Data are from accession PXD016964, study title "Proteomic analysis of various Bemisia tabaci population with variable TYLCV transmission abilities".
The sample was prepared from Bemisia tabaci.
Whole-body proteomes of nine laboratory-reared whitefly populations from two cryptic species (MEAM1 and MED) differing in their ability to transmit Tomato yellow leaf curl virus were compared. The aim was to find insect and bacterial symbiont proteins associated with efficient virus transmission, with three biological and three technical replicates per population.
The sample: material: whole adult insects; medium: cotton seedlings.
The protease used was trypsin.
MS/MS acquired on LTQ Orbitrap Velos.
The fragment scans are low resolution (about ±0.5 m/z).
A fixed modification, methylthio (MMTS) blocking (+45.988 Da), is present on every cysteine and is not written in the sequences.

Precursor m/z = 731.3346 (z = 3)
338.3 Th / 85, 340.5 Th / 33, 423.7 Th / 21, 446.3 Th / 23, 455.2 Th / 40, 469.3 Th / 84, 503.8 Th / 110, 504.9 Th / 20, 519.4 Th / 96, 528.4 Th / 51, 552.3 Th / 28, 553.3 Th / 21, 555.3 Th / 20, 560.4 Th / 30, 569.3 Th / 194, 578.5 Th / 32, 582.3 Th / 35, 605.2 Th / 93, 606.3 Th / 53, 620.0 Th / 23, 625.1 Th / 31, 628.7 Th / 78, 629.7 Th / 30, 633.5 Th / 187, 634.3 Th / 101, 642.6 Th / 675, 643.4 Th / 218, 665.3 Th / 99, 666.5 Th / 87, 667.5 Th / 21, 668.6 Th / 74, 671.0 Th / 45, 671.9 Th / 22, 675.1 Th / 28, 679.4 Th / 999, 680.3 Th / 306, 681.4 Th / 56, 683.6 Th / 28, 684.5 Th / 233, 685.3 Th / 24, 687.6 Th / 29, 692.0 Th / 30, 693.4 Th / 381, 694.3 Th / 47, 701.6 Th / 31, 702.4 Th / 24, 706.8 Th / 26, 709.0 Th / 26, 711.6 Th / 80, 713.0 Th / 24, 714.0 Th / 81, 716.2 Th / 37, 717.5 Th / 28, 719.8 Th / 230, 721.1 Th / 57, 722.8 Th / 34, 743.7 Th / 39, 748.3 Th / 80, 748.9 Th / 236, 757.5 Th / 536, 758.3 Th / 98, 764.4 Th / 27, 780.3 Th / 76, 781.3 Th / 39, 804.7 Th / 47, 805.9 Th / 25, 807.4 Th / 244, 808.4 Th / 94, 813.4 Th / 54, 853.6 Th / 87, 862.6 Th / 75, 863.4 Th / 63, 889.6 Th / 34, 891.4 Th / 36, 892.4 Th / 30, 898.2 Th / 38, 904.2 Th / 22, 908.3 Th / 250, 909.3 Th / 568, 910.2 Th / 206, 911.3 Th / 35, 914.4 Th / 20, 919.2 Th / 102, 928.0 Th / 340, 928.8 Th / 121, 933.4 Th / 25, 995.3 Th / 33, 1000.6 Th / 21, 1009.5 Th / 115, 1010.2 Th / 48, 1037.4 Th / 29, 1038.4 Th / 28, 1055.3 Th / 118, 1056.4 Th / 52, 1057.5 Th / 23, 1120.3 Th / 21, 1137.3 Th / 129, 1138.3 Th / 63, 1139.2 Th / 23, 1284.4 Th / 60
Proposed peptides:
* NGHNEIDEPMFTQPLMYR (99%)
Molecular formula: C95H142N26O30S2
Calculated mass: 2190.9827 Da
Precursor error: -0.3 ppm
Protein match: 2-oxoglutarate dehydrogenase complex component E1 (BEMITA_LOCUS5149, A0A9P0F2D5)
Protein's organism: Bemisia tabaci
Neutral mass: 2190.982 Da
Residues the ladder does not order: N1-E5
Ion assignments: {"y2 +YR": 338.3, "y3 +M": 469.3, "y4 +L": 582.3, "y5 +P": 679.4, "y6 +Q": 807.4, "y7 +T": 908.3, "y8 +F": 1055.3, "y11++ +EPM": 706.8, "y12++ +D": 764.4, "b5": 552.3, "b6 +I": 665.3, "b7 +D": 780.3, "b8 +E": 909.3, "b9++ +P": 503.8, "b10 +M": 1137.3, "b10++": 569.3, "b11 +F": 1284.4, "b13++ +TQ": 757.5, "b16++ +PLM": 928.0, "b17++ +Y": 1009.5, "b12-H2O++": 684.5, "b15-H2O++": 853.6, "y10++ or b11++": 642.6, "b12++ or y17+++": 693.4, "y5 isotope": 680.3, "b7 isotope": 781.3, "y6 isotope": 808.4, "b8 isotope": 910.2, "y8 isotope": 1056.4, "b10 isotope": 1138.3}